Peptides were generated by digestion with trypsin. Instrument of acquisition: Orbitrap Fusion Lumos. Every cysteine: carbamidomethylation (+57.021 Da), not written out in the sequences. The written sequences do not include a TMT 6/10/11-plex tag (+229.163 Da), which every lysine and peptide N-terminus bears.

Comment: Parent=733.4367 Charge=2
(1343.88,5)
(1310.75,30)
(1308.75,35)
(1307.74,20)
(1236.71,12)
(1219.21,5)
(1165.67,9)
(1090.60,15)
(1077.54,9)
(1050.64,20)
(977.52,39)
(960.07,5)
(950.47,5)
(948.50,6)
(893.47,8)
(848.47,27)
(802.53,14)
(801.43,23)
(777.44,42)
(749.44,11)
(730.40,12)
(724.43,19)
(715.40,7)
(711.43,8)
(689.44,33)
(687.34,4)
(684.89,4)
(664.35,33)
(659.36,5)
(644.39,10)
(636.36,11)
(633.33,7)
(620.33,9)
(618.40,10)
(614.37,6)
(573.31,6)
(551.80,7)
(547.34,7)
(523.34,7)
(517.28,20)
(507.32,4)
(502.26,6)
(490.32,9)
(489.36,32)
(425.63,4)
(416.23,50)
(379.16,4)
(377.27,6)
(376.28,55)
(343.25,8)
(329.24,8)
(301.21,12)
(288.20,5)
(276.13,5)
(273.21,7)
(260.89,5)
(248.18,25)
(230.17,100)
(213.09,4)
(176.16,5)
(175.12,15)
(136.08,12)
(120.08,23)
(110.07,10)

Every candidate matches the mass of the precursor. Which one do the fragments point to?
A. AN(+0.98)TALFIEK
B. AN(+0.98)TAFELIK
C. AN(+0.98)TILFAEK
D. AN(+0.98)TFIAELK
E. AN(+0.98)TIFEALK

Answer D: AN(+0.98)TFIAELK. Matched b and y fragment ions: 9 for A, 9 for B, 7 for C, 15 for D and 11 for E.

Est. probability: 0.99
Peak labels: 120.08 [F immonium]; 230.17 [whole tag]; 273.21 [a1]; 301.21 [b1]; 376.28 [y1]; 416.23 [b2]; 489.36 [y2]; 517.28 [b3]; 618.40 [y3]; 636.36 [a4]; 664.35 [b4]; 689.44 [y4]; 724.43 [prec-H2O++]; 749.44 [a5]; 777.44 [b5]; 802.53 [y5]; 848.47 [b6]; 977.52 [b7]; 1050.64 [y7]; 1090.60 [b8]; 1165.67 [y8]